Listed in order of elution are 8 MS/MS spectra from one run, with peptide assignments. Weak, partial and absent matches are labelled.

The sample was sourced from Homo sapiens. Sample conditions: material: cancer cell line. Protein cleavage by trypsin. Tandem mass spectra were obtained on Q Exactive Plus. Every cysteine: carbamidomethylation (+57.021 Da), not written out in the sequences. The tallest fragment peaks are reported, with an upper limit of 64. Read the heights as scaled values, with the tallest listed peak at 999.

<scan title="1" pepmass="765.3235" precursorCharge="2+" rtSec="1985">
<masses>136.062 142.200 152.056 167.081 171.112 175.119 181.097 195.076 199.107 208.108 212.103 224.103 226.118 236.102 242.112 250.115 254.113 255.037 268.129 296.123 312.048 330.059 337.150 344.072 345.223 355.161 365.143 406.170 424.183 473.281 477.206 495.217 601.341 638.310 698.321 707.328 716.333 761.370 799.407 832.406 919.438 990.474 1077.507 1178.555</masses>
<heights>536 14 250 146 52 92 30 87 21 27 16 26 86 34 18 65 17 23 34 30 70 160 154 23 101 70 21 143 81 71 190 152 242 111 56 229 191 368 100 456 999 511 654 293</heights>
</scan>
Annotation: 171.112 (int. GL); 175.119 (y1); 181.097 (int. PT-H2O); 199.107 (int. PT); 254.113 (b3-H3PO4); 255.037 (b2); 345.223 (y3); 355.161 (b4-H3PO4); 473.281 (y4); 601.341 (y6); 638.310 (y13²⁺); 716.333 (precursor-H3PO4²⁺); 761.370 (y7); 832.406 (y8); 919.438 (y9); 990.474 (y10); 1077.507 (y11); 1178.555 (y12)
Likeliest peptide: SS[+79.9663]PTSASACGAQGLR - 70%; else S[+79.9663]SPTSASACGAQGLR - 30%
From protein: Neuron navigator 3 (NAV3, Q8IVL0); Organism: Homo sapiens; Precursor neutral mass: 1528.632 Da

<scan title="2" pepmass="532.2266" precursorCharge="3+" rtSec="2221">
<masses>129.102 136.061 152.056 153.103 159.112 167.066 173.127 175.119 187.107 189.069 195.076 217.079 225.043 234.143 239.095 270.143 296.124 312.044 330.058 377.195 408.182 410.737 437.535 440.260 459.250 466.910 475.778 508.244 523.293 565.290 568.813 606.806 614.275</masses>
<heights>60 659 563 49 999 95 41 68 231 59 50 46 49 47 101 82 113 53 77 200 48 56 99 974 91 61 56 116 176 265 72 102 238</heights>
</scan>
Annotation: 159.112 (a2); 175.119 (y1); 187.107 (b2); 270.143 (b3-H3PO4); 408.182 (y7²⁺); 440.260 (y4); 459.250 (y9-H3PO4²⁺); 508.244 (y9²⁺); 523.293 (y5-H3PO4); 565.290 (y11-H3PO4²⁺); 614.275 (y11²⁺)
Likeliest peptide: SVT[+79.9663]PDSLGHT[+79.9663]PPAR - 90%
Monoisotopic mass: 1593.6590 Da; Precursor error: -0.6 ppm; Share of listed intensity explained: 55%; From protein: Insulin receptor substrate 1 (IRS1, P35568); Organism: Homo sapiens; Precursor neutral mass: 1593.658 Da

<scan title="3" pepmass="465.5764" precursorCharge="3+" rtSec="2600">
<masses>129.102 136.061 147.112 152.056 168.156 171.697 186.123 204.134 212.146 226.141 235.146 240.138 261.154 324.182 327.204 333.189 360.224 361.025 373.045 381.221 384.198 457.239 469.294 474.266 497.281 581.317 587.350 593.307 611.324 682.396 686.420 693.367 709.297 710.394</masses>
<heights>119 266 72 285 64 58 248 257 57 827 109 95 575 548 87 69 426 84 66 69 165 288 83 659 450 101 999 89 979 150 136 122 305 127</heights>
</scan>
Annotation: 129.102 (y1-H2O); 147.112 (y1); 186.123 (y2-H2O); 204.134 (y2); 261.154 (y3); 327.204 (int. LNV); 360.224 (y4); 384.198 (b4-H3PO4); 457.239 (y5-NH3); 474.266 (y5); 497.281 (b5-H3PO4); 587.350 (y6); 611.324 (b6-H3PO4); 686.420 (y7); 709.297 (b6); 710.394 (b7-H3PO4)
Likeliest peptide: RASS[+79.9663]LNVLNVGGK - 60%; else RAS[+79.9663]SLNVLNVGGK - 40%
Precursor neutral mass: 1393.707 Da

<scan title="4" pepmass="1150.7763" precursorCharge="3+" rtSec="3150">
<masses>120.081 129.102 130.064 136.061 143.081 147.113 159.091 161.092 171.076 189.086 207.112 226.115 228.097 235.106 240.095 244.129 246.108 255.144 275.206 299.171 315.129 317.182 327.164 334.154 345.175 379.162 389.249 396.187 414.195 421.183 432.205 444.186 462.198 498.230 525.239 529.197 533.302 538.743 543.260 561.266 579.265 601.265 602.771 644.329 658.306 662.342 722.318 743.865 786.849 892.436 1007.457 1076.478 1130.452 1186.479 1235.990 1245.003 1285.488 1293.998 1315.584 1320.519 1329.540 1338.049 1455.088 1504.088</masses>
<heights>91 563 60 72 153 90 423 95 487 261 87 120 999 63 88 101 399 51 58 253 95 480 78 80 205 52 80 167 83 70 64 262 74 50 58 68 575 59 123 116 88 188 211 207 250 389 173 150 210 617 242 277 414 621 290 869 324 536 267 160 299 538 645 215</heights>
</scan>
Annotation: 120.081 (imm. F); 129.102 (y1-H2O); 147.113 (y1); 159.091 (imm. W); 161.092 (a2); 171.076 (b2-H2O); 189.086 (b2); 207.112 (int. SF-CO); 228.097 (b3-H2O); 235.106 (int. SF); 244.129 (int. GVS); 246.108 (b3); 275.206 (y2); 317.182 (a4); 327.164 (b4-H2O); 334.154 (int. FW); 345.175 (b4); 389.249 (y3); 414.195 (b5-H2O); 421.183 (int. SFW); 432.205 (b5); 533.302 (y5); 538.743 (y10-H3PO4²⁺); 561.266 (b6-H2O); 602.771 (y11-H3PO4²⁺); 644.329 (y6-H2O); 662.342 (y6); 892.436 (y8); 1007.457 (y9); 1076.478 (y10-H3PO4); 1285.488 (y11-NH3)
Likeliest peptide: STGVSFWTQDS[+79.9663]DENEQEQQS[+79.9663]DTEEGSNKK - 45%; else STGVSFWT[+79.9663]QDSDENEQEQQS[+79.9663]DTEEGSNKK - 40%
From protein: Protein phosphatase 1 regulatory subunit 12A (PPP1R12A, O14974); Organism: Homo sapiens; Precursor neutral mass: 3449.307 Da

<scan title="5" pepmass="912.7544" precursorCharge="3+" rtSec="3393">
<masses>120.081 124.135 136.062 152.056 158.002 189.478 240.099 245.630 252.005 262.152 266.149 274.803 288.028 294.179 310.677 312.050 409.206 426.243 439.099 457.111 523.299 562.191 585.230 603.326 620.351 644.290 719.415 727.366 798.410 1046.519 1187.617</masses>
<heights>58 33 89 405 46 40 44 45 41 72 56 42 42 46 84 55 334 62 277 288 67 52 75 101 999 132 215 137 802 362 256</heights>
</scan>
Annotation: 120.081 (imm. F); 240.099 (b2-H2O); 262.152 (y5²⁺); 294.179 (int. PPV); 310.677 (y6²⁺); 409.206 (int. PPVD); 426.243 (y4); 523.299 (y5); 603.326 (y6-NH3); 620.351 (y6); 719.415 (y7); 798.410 (y15²⁺); 1187.617 (y11)
Likeliest peptide: EQFDTLT[+79.9663]PEPPVDPNQEVPPGPPR - 70%; else EQFDT[+79.9663]LTPEPPVDPNQEVPPGPPR - 20%
From protein: La-related protein 1 (LARP1, Q6PKG0); Organism: Homo sapiens; Precursor neutral mass: 2735.241 Da

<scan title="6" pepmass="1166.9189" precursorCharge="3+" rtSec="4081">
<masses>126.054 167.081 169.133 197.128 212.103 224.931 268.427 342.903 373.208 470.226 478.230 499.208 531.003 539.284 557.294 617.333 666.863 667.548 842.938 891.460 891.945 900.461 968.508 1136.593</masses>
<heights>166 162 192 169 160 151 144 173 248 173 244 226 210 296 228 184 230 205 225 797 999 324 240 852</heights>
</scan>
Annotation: 169.133 (b3-H2O²⁺); 197.128 (int. PV); 212.103 (int. PN); 373.208 (y3); 470.226 (int. PADVS); 478.230 (int. PPPAD); 539.284 (y5-H3PO4); 617.333 (b12²⁺); 666.863 (b13²⁺); 842.938 (y16-H3PO4²⁺); 891.460 (y17-H3PO4²⁺); 968.508 (b9); 1136.593 (b11)
Likeliest peptide: KILDPNTGEPAPVLSSPPPADVSTFLAFPS[+79.9663]PEK - 75%; else KILDPNTGEPAPVLSSPPPADVST[+79.9663]FLAFPSPEK - 15%
From protein: Ran GTPase-activating protein 1 (RANGAP1, P46060); Organism: Homo sapiens; Precursor neutral mass: 3497.735 Da

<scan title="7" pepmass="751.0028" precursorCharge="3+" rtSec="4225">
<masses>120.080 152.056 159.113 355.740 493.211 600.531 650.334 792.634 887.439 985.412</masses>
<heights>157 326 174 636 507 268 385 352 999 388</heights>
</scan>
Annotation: 120.080 (imm. F); 159.113 (a2); 493.211 (y8²⁺); 650.334 (y5); 887.439 (y8-H3PO4); 985.412 (y8)
Likeliest peptide: SVLCST[+79.9663]PTINIPAS[+79.9663]PFMQK - 25%; else S[+79.9663]VLCSTPTINIPAS[+79.9663]PFMQK - 15%; else SVLCS[+79.9663]TPTINIPAS[+79.9663]PFMQK - 10%; else SVLCSTPT[+79.9663]INIPAS[+79.9663]PFMQK - 10%
Precursor neutral mass: 2249.987 Da

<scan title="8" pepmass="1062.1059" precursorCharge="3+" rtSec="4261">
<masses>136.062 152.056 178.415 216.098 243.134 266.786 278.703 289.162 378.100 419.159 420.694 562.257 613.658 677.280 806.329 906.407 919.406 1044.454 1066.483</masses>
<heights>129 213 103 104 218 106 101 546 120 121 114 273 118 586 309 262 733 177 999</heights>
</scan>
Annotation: 243.134 (b2); 289.162 (y2); 562.257 (y5); 677.280 (y6); 806.329 (y7); 919.406 (y8); 1066.483 (y9)
Likeliest peptide: LEEEPSASS[+79.9663]PQYACDFNLFLEDSADNR - 50%; else LEEEPSAS[+79.9663]SPQYACDFNLFLEDSADNR - 15%; else LEEEPS[+79.9663]ASSPQYACDFNLFLEDSADNR - 15%; else LEEEPSASSPQY[+79.9663]ACDFNLFLEDSADNR - 10%
From protein: DNA excision repair protein ERCC-6-like (ERCC6L, Q2NKX8); Organism: Homo sapiens; Precursor neutral mass: 3183.296 Da